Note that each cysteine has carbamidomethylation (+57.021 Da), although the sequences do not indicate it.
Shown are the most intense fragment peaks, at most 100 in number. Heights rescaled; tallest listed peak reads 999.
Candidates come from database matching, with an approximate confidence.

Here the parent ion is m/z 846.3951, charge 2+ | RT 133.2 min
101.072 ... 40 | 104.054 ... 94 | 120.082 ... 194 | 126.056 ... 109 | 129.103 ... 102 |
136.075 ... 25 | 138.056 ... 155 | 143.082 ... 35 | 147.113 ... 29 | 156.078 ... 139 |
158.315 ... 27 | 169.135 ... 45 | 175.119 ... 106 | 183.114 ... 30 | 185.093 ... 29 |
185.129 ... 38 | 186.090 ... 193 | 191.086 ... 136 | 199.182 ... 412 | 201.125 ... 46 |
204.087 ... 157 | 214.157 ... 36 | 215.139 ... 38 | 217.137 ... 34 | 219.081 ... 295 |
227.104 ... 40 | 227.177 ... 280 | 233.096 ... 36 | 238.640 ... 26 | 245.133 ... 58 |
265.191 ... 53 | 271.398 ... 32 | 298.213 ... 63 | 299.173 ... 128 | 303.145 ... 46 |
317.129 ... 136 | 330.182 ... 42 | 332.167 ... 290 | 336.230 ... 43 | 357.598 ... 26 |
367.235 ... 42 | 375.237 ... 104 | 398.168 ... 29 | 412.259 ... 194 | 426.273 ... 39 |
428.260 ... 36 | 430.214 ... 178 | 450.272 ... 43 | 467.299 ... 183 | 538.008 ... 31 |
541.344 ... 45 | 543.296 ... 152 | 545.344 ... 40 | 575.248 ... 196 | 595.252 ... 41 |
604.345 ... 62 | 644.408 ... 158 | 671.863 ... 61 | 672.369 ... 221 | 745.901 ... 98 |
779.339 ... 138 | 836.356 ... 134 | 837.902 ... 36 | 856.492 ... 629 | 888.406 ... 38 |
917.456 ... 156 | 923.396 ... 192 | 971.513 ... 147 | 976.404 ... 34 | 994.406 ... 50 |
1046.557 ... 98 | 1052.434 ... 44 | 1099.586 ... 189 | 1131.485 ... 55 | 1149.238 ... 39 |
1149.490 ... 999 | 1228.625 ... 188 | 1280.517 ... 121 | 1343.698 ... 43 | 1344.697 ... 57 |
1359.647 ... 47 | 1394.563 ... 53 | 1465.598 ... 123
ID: LIANMPESGPSYEFH, probability 0.99
Theoretical neutral mass: 1690.7661 Da | Precursor error: +5.6 ppm | Intensity explained: 44% | Protein's organism: Homo sapiens | Precursor neutral mass: 1690.776 Da | Residues the ladder does not order: P10-S11, Y12-E13
Assigned peaks: 156.078 [y1+] | 303.145 [y2+] | 595.252 [y4+] | 779.339 [y6+] | 836.356 [y7+] | 923.396 [y8+] | 1052.434 [y9+] | 1149.490 [y10+] | 575.248 [y10++] | 1280.517 [y11+] | 1394.563 [y12+] | 1465.598 [y13+] | 227.177 [b2+] | 298.213 [b3+] | 412.259 [b4+] | 543.296 [b5+] | 1131.485 [y10-H2O+] | 199.182 [a2+] | 299.173 [internal IAN] | 317.129 [internal ANM] | 430.214 [internal IANM] | 104.054 [immonium M] | 120.082 [immonium F] | 136.075 [immonium Y]

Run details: Origin (species): Homo sapiens. Conditions of this sample: method: Q Exactive, LC-MS/MS. Spectra were acquired by HCD fragmentation.